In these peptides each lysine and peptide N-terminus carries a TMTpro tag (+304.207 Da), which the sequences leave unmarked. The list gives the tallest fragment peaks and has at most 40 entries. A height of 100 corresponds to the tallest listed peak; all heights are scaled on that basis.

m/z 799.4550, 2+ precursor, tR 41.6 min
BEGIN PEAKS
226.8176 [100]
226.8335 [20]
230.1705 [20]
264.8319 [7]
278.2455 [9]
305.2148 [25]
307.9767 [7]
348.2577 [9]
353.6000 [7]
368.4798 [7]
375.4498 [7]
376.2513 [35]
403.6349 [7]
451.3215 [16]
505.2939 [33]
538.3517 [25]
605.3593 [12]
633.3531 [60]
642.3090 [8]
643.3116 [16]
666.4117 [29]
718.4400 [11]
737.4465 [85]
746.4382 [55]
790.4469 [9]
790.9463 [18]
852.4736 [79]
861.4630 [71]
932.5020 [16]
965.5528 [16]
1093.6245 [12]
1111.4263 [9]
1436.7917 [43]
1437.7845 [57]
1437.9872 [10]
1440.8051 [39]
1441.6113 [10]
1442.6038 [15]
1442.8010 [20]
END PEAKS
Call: AEQIN[Deamidated]AQSK
Confidence: very strong
Alternatives: n/a
PTMs: deamidation on N5 | Elemental formula: C56[13C]14H118N14[15N]4O23 | Calculated monoisotopic mass: 1596.8968 Da | Cleavages seen: 8 of 8 | Taxon: Bdellovibrio bacteriovorus | Neutral mass: 1596.895 Da
Assigned peaks: 737.4465 [y4], 852.4736 [y5], 861.4630 [b5], 633.3531 [b3], 746.4382 [b4], 376.2513 [b1], 505.2939 [b2], 666.4117 [y3], 305.2148 [cleaved tag], 538.3517 [y2], 790.9463 [precursor-NH3++], 965.5528 [y6], 932.5020 [b6], 451.3215 [y1], 1093.6245 [y7], 605.3593 [a3], 718.4400 [a4], 348.2577 [a1], 790.4469 [precursor-H2O++]

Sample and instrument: The proteins had been digested by trypsin. Measurements were performed with Orbitrap Fusion Lumos as the instrument.